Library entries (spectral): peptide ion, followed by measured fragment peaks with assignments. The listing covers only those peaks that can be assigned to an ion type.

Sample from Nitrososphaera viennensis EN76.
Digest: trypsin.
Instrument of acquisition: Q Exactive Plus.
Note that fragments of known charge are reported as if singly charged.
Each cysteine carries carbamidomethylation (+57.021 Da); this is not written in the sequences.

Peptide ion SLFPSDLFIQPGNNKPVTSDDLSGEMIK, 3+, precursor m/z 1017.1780
233.1650: 3 <internal-LF-28>
242.1496: 1 <internal-IQ>
243.1465: 1 <internal-NK>
260.1963: 1 <y2>
261.1599: 4 <internal-LF>
269.1239: 2 <internal-PGN>
282.1085: 4 <internal-PSD-18>
300.1190: 27 <internal-PSD>
316.1505: 3 <internal-SDL>
332.1583: 1 <internal-FPS>
348.1917: 6 <b3>
374.2415: 1 <internal-LFI>
376.1887: 2 <internal-DLF>
383.1672: 6 <internal-PGNN>
385.2081: 9 <internal-PVTS>
391.2377: 4 <y3>
413.2031: 19 <internal-PSDL>
447.1874: 5 <internal-FPSD>
463.2207: 1 <internal-SDLF>
511.2628: 29 <internal-PGNNK>
532.2783: 9 <b5>
560.2721: 29 <y5-17>
577.3050: 5 <y5>
629.2928: 1 <b6-18>
664.3337: 4 <y6>
673.3552: 16 <internal-PSDLFI>
742.3721: 3 <b7-18>
760.3919: 2 <b7>
777.4192: 7 <y7>
892.4513: 6 <y8>
1006.4983: 3 <y19-18^2>
1094.4974: 4 <y10>
1195.5524: 12 <y11>
1294.6355: 3 <y12>
1351.6897: 6 <y25^2>
1373.6544: 2 <y13-18>
1391.6711: 69 <y13>
1884.9075: 6 <y18-17>
1901.9283: 100 <y18>
2012.9664: 26 <y19-17>
2143.0713: 10 <y20>
2290.1436: 14 <y21>
2403.2339: 5 <y22>
2605.2769: 6 <y24>
2685.3005: 2 <y25-17>
2702.3330: 37 <y25>
Match probability: 0.99

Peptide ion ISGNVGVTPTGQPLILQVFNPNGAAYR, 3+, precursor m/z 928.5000
211.1438: 19 <internal-PL>
214.1181: 3 <internal-NV>
242.1499: 8 <internal-LQ>
259.1028: 3 <internal-SGN>
324.2273: 11 <internal-PLI>
341.2191: 3 <internal-LQV>
355.2353: 2 <internal-ILQ>
358.1723: 14 <internal-SGNV>
372.1854: 3 <b4>
384.1864: 12 <internal-PTGQ>
409.2207: 4 <y3>
454.2269: 2 <b5-17>
471.2557: 15 <b5>
537.2748: 3 <y5>
565.3691: 5 <internal-PLILQ>
594.3266: 2 <internal-PTGQPL>
609.3380: 2 <b7-18>
610.3157: 18 <b7-17>
627.3460: 15 <b7>
710.3781: 3 <b8-18>
711.3706: 9 <b8-17>
728.3959: 4 <b8>
731.3504: 2 <y7-17>
748.3741: 84 <y7>
862.4159: 42 <y8>
992.4605: 3 <y9-17>
1009.4828: 100 <y9>
1093.5612: 7 <b12-18>
1108.5555: 41 <y10>
1111.5746: 41 <b12>
1236.6061: 40 <y11>
1304.6938: 5 <b14-17>
1349.6980: 32 <y12>
1462.7728: 6 <y13>
1672.9178: 3 <y15>
Match probability: 0.99